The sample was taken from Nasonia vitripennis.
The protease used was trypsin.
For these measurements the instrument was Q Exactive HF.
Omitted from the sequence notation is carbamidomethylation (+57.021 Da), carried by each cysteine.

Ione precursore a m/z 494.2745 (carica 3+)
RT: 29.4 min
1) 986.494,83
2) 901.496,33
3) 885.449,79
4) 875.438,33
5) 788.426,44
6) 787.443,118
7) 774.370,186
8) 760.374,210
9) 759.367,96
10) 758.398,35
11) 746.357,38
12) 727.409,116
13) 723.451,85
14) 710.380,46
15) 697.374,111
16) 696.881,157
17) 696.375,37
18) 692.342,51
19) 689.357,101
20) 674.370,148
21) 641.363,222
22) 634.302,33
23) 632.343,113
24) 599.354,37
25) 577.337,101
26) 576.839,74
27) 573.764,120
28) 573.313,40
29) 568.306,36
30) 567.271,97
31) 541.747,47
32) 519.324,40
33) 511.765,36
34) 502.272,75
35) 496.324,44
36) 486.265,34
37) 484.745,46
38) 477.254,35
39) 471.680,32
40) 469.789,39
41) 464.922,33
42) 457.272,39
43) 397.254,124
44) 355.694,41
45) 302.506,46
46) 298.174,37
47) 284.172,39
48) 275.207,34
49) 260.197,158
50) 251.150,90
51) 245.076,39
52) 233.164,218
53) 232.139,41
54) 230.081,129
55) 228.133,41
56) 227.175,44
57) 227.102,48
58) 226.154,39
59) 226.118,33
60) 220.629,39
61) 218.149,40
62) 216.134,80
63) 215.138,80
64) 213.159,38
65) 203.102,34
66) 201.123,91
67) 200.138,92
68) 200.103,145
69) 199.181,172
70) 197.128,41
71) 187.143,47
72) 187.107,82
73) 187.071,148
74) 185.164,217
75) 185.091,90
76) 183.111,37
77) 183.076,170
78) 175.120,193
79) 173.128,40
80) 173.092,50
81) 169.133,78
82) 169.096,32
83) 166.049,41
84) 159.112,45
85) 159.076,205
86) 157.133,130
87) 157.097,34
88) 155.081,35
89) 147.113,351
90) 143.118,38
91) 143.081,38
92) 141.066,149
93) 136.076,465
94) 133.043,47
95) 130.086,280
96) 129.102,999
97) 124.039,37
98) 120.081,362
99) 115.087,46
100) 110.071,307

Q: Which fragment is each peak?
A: 147.113 [y1], 260.197 [y2], 397.254 [y3], 496.324 [y4], 723.451 [y6], 469.789 [y8++], 519.324 [y9++], 576.839 [y10++], 641.363 [y11++], 200.103 [b2], 129.102 [y1-H2O], 130.086 [y1-NH3], 696.881 [y12-NH3++], 183.076 [b2-NH3], 110.071 [immonium H], 577.337 [y10++ isotope]

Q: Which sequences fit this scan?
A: AQEDVSKNLVHIK (confidence 0.99)

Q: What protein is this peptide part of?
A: Protein Mo25 (100122951, A0A7M7HEY4), residues 64 to 76.